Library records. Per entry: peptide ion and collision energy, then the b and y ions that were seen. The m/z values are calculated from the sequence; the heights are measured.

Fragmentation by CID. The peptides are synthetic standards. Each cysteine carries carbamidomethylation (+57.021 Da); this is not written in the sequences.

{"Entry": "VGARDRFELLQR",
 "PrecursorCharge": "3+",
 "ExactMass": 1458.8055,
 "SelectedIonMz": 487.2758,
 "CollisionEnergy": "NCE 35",
 "mz": [152.092,157.097,175.119,228.134,250.135,265.176,303.178,328.185,384.235,401.720,403.232,416.262,466.241,481.283,499.262,522.783,529.346,538.796,579.325,616.847,643.354,652.365,655.363,658.388,680.876,802.432,805.457,931.474,1044.558,1157.643],
 "intensity": [1,2,12,1,1,1,5,18,4,5,1,17,41,100,26,17,36,12,46,1,84,31,2,9,1,1,11,1,1,1],
 "ion": ["y2²⁺","b2","y1","b3","b5²⁺","y4²⁺","y2","b6²⁺","b4","b7²⁺","y6²⁺","y3","b8²⁺","y7²⁺","b5","b9²⁺","y4","y8²⁺","b10²⁺","y9²⁺","b11²⁺","y10²⁺","b6","y5","y11²⁺","b7","y6","b8","b9","b10"]}

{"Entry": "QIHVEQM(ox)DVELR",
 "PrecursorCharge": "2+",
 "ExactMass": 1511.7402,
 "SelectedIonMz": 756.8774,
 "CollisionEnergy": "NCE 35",
 "mz": [242.150,288.203,368.193,379.209,417.246,478.277,499.224,516.314,518.242,567.777,607.320,613.280,631.341,636.306,669.822,692.848,735.378,778.376,882.414,906.435,997.441,1035.478,1096.509,1134.546,1225.552,1271.605,1338.636,1384.689],
 "intensity": [1,21,1,11,11,7,1,27,1,1,7,1,7,100,2,8,3,8,2,16,9,55,5,27,9,14,3,1],
 "ion": ["b2","y2","b6²⁺","b3","y3","b4","b8²⁺","y4","y8²⁺","y9²⁺","b5","b10²⁺","y5","y10²⁺","b11²⁺","y11²⁺","b6","y6","b7","y7","b8","y8","b9","y9","b10","y10","b11","y11"]}

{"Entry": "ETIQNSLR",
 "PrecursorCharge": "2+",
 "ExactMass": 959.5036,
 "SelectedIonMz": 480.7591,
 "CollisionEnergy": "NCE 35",
 "mz": [175.119,231.098,245.143,288.203,309.172,344.182,365.714,375.235,416.238,472.240,489.278,586.283,617.337,673.315,730.421,786.399,831.468],
 "intensity": [8,2,1,10,10,2,14,19,1,100,57,1,26,1,8,1,1],
 "ion": ["y1","b2","y4²⁺","y2","y5²⁺","b3","y6²⁺","y3","y7²⁺","b4","y4","b5","y5","b6","y6","b7","y7"]}

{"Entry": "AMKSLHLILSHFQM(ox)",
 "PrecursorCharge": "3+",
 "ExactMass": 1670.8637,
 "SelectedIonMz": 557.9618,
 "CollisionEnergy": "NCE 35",
 "mz": [166.053,166.094,203.085,266.152,294.112,331.180,333.139,334.681,391.223,418.212,441.180,446.223,447.765,504.307,531.296,571.295,578.239,616.353,627.837,665.271,668.355,671.353,689.887,735.400,753.916,778.355,781.439,800.921,891.439,894.523,1004.523,1007.607,1094.639,1141.582,1231.698,1378.766],
 "intensity": [5,5,6,1,4,1,1,22,40,1,9,2,27,10,12,3,5,19,2,24,29,9,32,63,100,55,8,5,34,4,7,1,1,1,1,1],
 "ion": ["y1","b3²⁺","b2","b5²⁺","y2","b3","y5²⁺","b6²⁺","b7²⁺","b4","y3","y7²⁺","b8²⁺","b9²⁺","b5","y9²⁺","y4","b11²⁺","y10²⁺","y5","b6","y11²⁺","b12²⁺","y12²⁺","b13²⁺","y6","b7","y13²⁺","y7","b8","y8","b9","b10","y9","b11","b12"]}

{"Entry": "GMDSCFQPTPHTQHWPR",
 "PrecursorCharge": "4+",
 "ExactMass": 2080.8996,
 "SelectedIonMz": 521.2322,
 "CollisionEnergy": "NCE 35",
 "mz": [175.119,189.069,199.108,272.172,298.159,304.096,321.163,353.514,362.188,387.197,391.128,412.712,419.548,458.251,462.234,481.241,511.257,529.768,542.226,551.159,564.600,580.291,593.611,595.310,604.252,628.818,629.753,631.953,636.603,675.633,680.276,692.847,698.227,723.369,744.306,766.381,824.416,826.286,846.397,889.913,923.339,954.401,1159.576],
 "intensity": [1,5,1,1,1,4,1,1,1,1,3,1,12,1,2,1,12,9,1,4,13,1,22,1,1,73,8,100,1,1,2,2,3,1,1,7,1,4,2,1,1,1,1],
 "ion": ["y1","b2","y4³⁺","y2","y4²⁺","b3","y7³⁺","y8³⁺","y5²⁺","y9³⁺","b4","y6²⁺","y10³⁺","y3","y11³⁺","y7²⁺","y12³⁺","y8²⁺","b14³⁺","b5","y13³⁺","y9²⁺","y14³⁺","y4","b15³⁺","y10²⁺","b11²⁺","y15³⁺","b16³⁺","y16³⁺","b12²⁺","y11²⁺","b6","y5","b13²⁺","y12²⁺","y6","b7","y13²⁺","y14²⁺","b8","b16²⁺","y9"]}

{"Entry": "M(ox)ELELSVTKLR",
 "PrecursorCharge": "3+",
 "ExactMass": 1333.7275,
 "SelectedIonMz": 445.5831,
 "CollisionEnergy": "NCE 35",
 "mz": [175.119,208.653,259.176,277.085,288.203,308.711,352.227,390.169,408.769,416.298,473.290,517.346,519.212,524.273,529.832,580.815,594.353,616.414,632.296,703.446,719.328,816.530,818.396,919.444,945.573],
 "intensity": [1,1,16,11,6,7,26,8,21,6,44,16,4,1,100,1,31,6,4,4,2,2,1,1,1],
 "ion": ["y1","y3²⁺","y4²⁺","b2","y2","y5²⁺","y6²⁺","b3","y7²⁺","y3","y8²⁺","y4","b4","b9²⁺","y9²⁺","b10²⁺","y10²⁺","y5","b5","y6","b6","y7","b7","b8","y8"]}

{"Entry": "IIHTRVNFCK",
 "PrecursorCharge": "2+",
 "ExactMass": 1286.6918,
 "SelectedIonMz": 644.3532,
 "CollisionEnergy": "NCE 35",
 "mz": [227.175,307.143,311.195,334.165,360.729,364.234,412.216,417.751,454.212,462.740,465.282,491.285,531.269,568.255,571.300,587.811,621.383,667.323,720.452,823.424,834.494,924.472,981.563,1061.531,1141.594,1174.615],
 "intensity": [2,15,2,1,1,15,3,2,16,2,4,14,100,12,22,29,21,7,14,10,23,35,33,26,14,1],
 "ion": ["b2","y2","b5²⁺","y5²⁺","b6²⁺","b3","y6²⁺","b7²⁺","y3","y7²⁺","b4","b8²⁺","y8²⁺","y4","b9²⁺","y9²⁺","b5","y5","b6","y6","b7","y7","b8","y8","b9","y9"]}

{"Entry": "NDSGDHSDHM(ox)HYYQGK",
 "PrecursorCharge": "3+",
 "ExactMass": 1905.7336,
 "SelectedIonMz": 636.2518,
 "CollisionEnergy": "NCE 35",
 "mz": [204.134,230.077,248.132,313.612,317.109,332.193,357.128,374.131,398.193,414.641,471.711,483.171,489.158,495.256,540.240,556.689,625.218,626.216,641.269,658.320,706.750,709.799,713.249,767.312,788.281,795.378,795.823,828.275,839.339,852.311,880.821,896.853,942.414,965.334,1079.473,1112.370,1194.500,1249.429,1281.532,1575.555],
 "intensity": [3,10,1,1,4,3,2,1,7,2,12,6,8,11,38,10,78,8,2,13,7,40,5,9,9,38,38,25,100,12,11,11,4,4,3,2,1,1,1,1],
 "ion": ["y2","b2","y4²⁺","b6²⁺","b3","y3","b7²⁺","b4","y6²⁺","b8²⁺","y7²⁺","b9²⁺","b5","y4","y8²⁺","b10²⁺","b11²⁺","b6","y10²⁺","y5","b12²⁺","y11²⁺","b7","y12²⁺","b13²⁺","y6","y13²⁺","b8","y14²⁺","b14²⁺","b15²⁺","y15²⁺","y7","b9","y8","b10","y9","b11","y10","b13"]}

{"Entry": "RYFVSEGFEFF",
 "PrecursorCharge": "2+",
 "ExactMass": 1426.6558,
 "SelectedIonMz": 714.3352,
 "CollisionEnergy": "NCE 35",
 "mz": [313.155,320.172,327.174,420.206,442.197,467.240,493.740,558.261,566.309,589.266,631.796,646.287,653.341,775.330,782.383,839.405,862.362,961.430,986.473,1108.499,1115.516,1262.584],
 "intensity": [27,2,1,1,6,6,5,22,37,2,100,7,11,7,19,7,20,3,26,1,73,11],
 "ion": ["y2","b2","b5²⁺","b7²⁺","y3","b3","b8²⁺","b9²⁺","b4","y4","b10²⁺","y5","b5","y6","b6","b7","y7","y8","b8","y9","b9","b10"]}